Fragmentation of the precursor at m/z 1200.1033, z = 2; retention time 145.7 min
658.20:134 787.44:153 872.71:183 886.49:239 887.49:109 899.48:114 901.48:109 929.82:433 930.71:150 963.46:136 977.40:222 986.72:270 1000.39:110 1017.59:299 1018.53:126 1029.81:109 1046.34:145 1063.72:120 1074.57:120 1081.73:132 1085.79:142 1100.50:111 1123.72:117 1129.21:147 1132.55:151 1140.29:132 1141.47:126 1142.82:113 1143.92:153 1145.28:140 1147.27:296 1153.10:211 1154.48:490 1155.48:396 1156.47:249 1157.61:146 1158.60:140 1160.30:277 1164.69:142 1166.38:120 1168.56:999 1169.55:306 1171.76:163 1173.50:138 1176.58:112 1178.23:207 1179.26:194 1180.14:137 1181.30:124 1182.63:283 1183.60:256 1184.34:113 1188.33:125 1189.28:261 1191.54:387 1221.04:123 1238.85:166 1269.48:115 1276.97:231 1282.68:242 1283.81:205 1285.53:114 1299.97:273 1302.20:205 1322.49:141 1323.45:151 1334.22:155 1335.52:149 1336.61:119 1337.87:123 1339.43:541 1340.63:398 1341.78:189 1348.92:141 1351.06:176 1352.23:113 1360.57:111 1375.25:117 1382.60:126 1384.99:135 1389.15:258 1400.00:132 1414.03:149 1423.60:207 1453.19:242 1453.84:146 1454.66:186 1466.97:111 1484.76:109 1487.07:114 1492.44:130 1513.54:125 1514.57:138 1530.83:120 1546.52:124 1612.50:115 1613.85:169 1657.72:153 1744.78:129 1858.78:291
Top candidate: C[Nethylmaleimide]TVIGGSGFLGQHMVEQLLER
Chance of being right: 0.99
Mods: N-ethylmaleimide on C1
Calculated mass: 2398.1773 Da
Bond coverage: 8 of 20
Protein's organism: Mus musculus
Residues whose order the peaks leave open: C1-I4, G5-L10, Q17-R21
Annotation: 658.20 (y5+), 787.44 (y6+), 886.49 (y7+), 887.49 (y7+ iso1), 929.82 (y17++), 1017.59 (y8+), 1018.53 (y8+ iso1), 1154.48 (y9+), 1155.48 (y9+ iso1), 1191.54 (prec-H2O++), 1282.68 (y10+), 1283.81 (y10+ iso1), 1339.43 (y11+), 1340.63 (y11+ iso1), 1382.60 (b13+)

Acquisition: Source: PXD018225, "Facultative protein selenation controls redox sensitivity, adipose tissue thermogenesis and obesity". The origin of the sample is Mus musculus. Proteins were subjected to digestion with trypsin. Instrument = LTQ Orbitrap Velos; fragmentation = CID. Low-resolution MS/MS; allow 0.5 m/z on fragment masses.